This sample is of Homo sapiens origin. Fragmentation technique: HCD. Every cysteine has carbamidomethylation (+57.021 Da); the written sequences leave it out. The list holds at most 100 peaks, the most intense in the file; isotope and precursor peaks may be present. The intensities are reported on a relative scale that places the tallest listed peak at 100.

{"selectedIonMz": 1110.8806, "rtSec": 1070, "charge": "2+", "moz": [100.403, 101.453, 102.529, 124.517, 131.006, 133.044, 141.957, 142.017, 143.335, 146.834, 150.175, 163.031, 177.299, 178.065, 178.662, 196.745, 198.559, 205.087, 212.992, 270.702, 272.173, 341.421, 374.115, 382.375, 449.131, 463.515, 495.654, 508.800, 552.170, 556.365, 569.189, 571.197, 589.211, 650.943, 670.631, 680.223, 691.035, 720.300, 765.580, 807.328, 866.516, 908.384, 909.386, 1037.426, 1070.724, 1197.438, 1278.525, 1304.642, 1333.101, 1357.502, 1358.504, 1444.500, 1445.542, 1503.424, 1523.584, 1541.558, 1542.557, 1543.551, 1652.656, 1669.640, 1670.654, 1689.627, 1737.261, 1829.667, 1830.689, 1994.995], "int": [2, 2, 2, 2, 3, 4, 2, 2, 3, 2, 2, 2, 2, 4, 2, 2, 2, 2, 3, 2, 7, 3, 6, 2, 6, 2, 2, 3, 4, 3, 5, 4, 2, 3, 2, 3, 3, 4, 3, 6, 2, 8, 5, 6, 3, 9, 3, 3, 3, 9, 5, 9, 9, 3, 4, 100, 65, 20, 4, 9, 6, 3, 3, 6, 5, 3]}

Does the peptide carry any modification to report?
The answer is no.

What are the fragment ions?
272.173: y2+, 720.300: y5+, 807.328: y6+, 908.384: y7+, 1037.426: y8+, 1197.438: y9+, 1357.502: y10+, 1444.500: y11+, 1541.558: y12+, 1669.640: y13+, 1829.667: y14+, 552.170: b5+, 680.223: b6+, 1523.584: y12-H2O+, 374.115: b4-H2O+, 449.131: int CCQ, 133.044: C(cam) immonium, 909.386: y7+ isotope, 1358.504: y10+ isotope, 1542.557: y12+ isotope, 1543.551: y12+ 2nd isotope, 1670.654: y13+ isotope

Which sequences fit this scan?
GSSCCQPSCCETSCCQPR (confidence 0.99)

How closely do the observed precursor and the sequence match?
The computed m/z is 1110.8863; the error is therefore -5.2 ppm.

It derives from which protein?
Keratin-associated protein 1-5 (KRTAP1-5, Q9BYS1), residues 21 to 38.